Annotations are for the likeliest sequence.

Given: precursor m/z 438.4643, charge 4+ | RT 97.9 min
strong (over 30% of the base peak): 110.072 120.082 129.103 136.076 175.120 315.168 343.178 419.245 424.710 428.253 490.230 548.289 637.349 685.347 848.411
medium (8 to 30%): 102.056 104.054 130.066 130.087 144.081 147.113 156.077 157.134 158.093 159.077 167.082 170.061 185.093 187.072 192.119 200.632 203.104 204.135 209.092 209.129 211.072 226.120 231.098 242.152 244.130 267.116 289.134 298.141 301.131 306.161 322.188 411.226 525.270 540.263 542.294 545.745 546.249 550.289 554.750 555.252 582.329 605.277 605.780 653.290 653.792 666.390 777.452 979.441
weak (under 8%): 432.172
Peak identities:
102.056	Imm-E
104.054	Imm-M
110.072	Imm-H
136.076	Imm-Y
158.093	y(1)-NH3
159.077	int. N(+0.98)A-CO
175.120	y(1)
187.072	int. N(+0.98)A
203.104	int. TE-CO
226.120	b(2)-H2O
231.098	int. TE
244.130	b(2)
289.134	y(2)-NH3
298.141	b(3)-NH3
301.131	int. YH
306.161	y(2)
315.168	b(3)
343.178	y(5)^2
411.226	b(4)-NH3
419.245	y(3)
424.710	y(6)^2
428.253	b(4)
432.172	int. MYH
490.230	y(7)^2
525.270	b(5)-NH3
542.294	b(5)
545.745	y(8)-H2O^2
546.249	y(8)-H2O^2 iso1
548.289	y(4)
554.750	y(8)^2
555.252	y(8)^2 iso1
605.277	y(9)^2
605.780	y(9)^2 iso1
653.290	y(10)-H2O^2
685.347	y(5)
848.411	y(6)
Plausible peptides:
- KN(+0.98)AINTEMYHEIMR (0.99)
Formula: C74H119N21O24S2; Calculated monoisotopic mass: 1749.8178 Da; Source protein: Enoyl-CoA delta isomerase 2 (ECI2, O75521); Order not fixed by the main ion series: K1-N2

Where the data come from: Taxon: Homo sapiens. Experimental condition: method: Q Exactive, LC-MS/MS. Proteins were subjected to digestion with trypsin. Fragmentation technique: HCD.